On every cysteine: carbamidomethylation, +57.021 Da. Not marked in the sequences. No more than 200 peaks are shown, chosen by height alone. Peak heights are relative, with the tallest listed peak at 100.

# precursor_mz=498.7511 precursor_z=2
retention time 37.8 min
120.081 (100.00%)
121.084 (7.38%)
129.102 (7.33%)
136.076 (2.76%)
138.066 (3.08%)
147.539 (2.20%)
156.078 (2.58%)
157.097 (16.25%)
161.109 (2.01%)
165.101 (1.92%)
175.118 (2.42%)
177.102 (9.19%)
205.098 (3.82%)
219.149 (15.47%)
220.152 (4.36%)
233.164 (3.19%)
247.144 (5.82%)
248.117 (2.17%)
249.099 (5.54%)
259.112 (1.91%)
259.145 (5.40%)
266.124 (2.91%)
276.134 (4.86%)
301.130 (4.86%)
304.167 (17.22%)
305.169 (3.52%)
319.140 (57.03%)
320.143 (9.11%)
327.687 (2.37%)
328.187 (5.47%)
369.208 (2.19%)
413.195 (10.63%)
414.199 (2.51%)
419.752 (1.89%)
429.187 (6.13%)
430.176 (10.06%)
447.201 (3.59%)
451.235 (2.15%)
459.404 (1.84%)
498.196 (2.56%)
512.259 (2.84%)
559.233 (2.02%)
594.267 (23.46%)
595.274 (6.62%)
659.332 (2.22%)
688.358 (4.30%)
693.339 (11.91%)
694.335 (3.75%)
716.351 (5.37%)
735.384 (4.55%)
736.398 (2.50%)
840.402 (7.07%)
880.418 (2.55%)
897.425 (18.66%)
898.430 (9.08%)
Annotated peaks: 120.081: imm. F | 121.084: imm. F iso1 | 129.102: a(2) | 136.076: imm. Y | 157.097: b(2) | 177.102: GF-28 internal | 205.098: GF internal | 219.149: FV-28 internal | 220.152: FV-28 internal iso1 | 247.144: FV internal | 266.124: QH internal | 276.134: FQ internal | 301.130: y(2)-18 | 304.167: b(3) | 305.169: b(3) iso1 | 319.140: y(2) | 320.143: y(2) iso1 | 413.195: FQH internal | 414.199: FQH internal iso1 | 429.187: y(3)-18 | 430.176: y(3)-17 | 447.201: y(3) | 451.235: GFVF internal | 512.259: VFQH internal | 594.267: y(4) | 595.274: y(4) iso1 | 693.339: y(5) | 840.402: y(6) | 897.425: y(7) | 898.430: y(7) iso1
Potential peptides:
1) VGFVFQHY [0.99]
Precursor mass error: +1.1 ppm
Share of listed intensity explained: 84%
Cleavages seen: 6 of 7
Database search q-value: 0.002
Source protein: Sulfate/thiosulfate import ATP-binding protein CysA (cysA, Q8XBJ8)
Residues: 76-83
Peptide ends: one end was not made by the enzyme
Order taken from the database: H7-Y8

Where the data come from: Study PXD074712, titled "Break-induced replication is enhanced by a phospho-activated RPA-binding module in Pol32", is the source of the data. Organisms in this study: Escherichia coli and Saccharomyces cerevisiae. Sample details: material: recombinant Trx-Pol32 RBM (aa 248-264) fusion protein expressed in E. coli; treatment: in vitro kinase reaction with TAP-tagged Rim11. The digest was prepared with trypsin. Fragmentation by HCD; spectra measured on Orbitrap Exploris 480.